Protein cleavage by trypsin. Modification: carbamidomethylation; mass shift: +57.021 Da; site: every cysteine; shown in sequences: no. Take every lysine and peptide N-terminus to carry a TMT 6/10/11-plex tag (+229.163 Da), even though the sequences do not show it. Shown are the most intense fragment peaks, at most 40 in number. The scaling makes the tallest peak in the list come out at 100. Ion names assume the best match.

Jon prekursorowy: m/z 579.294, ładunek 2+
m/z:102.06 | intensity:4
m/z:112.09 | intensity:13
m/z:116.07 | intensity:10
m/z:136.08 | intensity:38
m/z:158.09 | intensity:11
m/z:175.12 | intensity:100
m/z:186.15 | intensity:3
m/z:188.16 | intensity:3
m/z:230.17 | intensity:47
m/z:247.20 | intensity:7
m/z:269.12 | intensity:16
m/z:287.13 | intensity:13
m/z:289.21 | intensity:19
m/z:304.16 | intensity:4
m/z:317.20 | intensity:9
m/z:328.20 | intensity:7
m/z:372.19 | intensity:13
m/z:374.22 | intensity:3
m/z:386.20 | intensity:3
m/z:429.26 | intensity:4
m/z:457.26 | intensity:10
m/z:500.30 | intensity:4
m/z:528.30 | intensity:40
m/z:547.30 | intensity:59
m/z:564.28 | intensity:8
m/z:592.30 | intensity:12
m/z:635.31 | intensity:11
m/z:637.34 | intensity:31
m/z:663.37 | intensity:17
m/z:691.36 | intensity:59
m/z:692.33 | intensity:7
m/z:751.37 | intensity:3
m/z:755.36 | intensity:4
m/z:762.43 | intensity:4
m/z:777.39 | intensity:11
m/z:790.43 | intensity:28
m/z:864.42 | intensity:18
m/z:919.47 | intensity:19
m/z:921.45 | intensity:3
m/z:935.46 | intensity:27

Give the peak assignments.
175.12 (y1), 304.16 (y2), 317.20 (b1), 374.22 (b2), 592.30 (b4), 755.36 (b5), 158.09 (y1-NH3), 287.13 (y2-NH3), 386.20 (y3-NH3), 777.39 (y7-CH4SO), 457.26 (b3-CH4SO), 528.30 (b4-CH4SO), 691.36 (b5-CH4SO), 790.43 (b6-CH4SO), 289.21 (a1), 547.30 (precursor-CH4SO++), 102.06 (imm. E), 112.09 (imm. R-NH3), 136.08 (imm. Y), 230.17 (cleaved tag)

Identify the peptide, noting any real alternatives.
SGM(+15.99)AYVER
Confidence in the match: confident, 99%

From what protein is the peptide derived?
Proto-oncogene tyrosine-protein kinase Src (SRC, P12931), residues 375 to 382.

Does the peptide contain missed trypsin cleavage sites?
Zero.